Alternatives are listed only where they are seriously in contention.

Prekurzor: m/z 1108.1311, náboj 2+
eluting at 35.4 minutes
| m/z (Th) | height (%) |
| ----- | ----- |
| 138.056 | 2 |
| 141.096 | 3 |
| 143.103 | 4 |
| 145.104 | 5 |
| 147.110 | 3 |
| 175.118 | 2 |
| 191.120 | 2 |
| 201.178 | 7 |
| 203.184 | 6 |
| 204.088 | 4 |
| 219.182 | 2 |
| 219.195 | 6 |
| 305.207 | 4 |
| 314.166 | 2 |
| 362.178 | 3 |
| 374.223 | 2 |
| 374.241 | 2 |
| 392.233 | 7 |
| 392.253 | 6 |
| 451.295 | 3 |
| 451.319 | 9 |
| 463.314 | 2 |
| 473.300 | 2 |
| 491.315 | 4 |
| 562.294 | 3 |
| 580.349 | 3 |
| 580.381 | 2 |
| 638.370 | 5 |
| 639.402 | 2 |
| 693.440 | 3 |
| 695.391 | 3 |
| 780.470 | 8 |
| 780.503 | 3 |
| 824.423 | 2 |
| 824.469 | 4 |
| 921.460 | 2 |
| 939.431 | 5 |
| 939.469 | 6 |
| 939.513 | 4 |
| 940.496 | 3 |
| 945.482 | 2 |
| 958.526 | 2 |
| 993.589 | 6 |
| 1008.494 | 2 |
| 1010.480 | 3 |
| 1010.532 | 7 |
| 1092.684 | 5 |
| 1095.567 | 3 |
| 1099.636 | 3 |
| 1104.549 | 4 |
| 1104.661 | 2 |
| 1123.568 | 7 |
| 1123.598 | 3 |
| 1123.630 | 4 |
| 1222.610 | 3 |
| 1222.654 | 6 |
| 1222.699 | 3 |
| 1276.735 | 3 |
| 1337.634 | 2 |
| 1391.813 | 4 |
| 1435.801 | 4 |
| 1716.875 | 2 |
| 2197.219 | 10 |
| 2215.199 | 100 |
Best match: [iTRAQ8plex]-SVFGEDALVNVSIEK[iTRAQ8plex], high
Mass error: +5.4 ppm
Matched intensity: 22%
Observed mass: 2214.248 Da
Residues the ladder does not order: A7-L8, N10-V11, I13-E14
Peaks accounted for: b1 at 392.25 | y1 at 451.32 | a2 at 463.31 | b2-H2O at 473.30 | b2 at 491.32 | b3 at 638.37 | y3 at 693.44 | b4 at 695.39 | y4 at 780.47 | b6-H2O at 921.46 | b6 at 939.47 | y6 at 993.59 | b8 at 1123.60 | b9 at 1222.65 | y10 at 1391.81 | b11 at 1435.80

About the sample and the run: The sample derives from Arachis hypogaea. Sample conditions: run type: fraction series; material: shell; extract: high-pH reversed-phase peptide fraction; itraq channels: mixed treatment conditions. Protein cleavage by trypsin. MS instrument: TripleTOF 5600.